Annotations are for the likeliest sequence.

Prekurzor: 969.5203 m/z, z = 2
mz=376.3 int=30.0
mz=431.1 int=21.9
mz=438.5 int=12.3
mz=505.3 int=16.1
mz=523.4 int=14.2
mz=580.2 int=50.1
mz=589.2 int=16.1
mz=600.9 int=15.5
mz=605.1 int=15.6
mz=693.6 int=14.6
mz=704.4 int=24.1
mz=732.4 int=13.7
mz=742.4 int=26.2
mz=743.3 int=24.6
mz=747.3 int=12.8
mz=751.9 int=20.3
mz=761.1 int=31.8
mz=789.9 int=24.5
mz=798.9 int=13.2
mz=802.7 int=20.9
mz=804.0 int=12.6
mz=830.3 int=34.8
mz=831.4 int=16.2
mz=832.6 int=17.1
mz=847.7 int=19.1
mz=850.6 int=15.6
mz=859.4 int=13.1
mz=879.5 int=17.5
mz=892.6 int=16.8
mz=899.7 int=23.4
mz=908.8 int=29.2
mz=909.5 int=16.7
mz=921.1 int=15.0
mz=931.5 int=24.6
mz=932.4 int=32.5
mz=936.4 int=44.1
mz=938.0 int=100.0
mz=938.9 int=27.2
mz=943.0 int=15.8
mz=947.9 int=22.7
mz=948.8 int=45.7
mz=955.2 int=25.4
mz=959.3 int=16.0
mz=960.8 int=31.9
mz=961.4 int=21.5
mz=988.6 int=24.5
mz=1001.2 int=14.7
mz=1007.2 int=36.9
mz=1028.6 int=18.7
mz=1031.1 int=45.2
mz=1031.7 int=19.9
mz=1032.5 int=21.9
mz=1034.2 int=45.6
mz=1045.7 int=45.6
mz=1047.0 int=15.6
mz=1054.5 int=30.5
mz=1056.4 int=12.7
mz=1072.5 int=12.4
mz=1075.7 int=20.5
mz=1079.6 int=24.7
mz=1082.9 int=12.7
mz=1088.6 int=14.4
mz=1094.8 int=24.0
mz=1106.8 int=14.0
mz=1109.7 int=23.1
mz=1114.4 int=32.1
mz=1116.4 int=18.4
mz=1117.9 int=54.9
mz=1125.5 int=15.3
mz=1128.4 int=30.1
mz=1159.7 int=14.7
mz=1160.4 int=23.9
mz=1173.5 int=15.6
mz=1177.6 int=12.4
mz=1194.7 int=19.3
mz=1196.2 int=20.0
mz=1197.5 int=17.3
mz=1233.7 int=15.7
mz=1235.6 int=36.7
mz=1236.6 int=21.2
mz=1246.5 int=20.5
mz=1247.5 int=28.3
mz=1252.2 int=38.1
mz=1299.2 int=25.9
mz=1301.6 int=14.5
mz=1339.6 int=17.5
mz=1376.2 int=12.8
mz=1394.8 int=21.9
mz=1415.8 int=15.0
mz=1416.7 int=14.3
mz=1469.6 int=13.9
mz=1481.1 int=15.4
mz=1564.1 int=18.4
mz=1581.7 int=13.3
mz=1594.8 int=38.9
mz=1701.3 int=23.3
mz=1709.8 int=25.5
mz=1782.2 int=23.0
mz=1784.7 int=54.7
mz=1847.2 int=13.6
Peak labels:
  376.3 y1 +K(+229.16)
  523.4 y2 +F
  580.2 y3 +G
  830.3 y5 +SY
  931.5 y6 +T
  1159.7 y8 +EV
  1246.5 y9 +S
  1415.8 b11
  505.3 y2-H2O
  1177.6 b9-H2O
  960.8 prec-H2O++
  831.4 y5 isotope
  1416.7 b11 isotope
Putative peptide: (+229.16)-DLSFSEVTSYGFK(+229.16) 0.90
Explained intensity: 13%
Bonds covered: 7 of 12
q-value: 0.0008
Protein: Collagen alpha-1(XII) chain (COL12A1, Q99715)
Measured neutral mass: 1937.026 Da

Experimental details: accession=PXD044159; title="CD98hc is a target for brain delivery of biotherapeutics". Organism of origin: Homo sapiens. The proteins were cleaved with trypsin. Instrument: Orbitrap Fusion; fragmentation: CID. Fragments were measured at unit resolution, so match them within 0.5 m/z.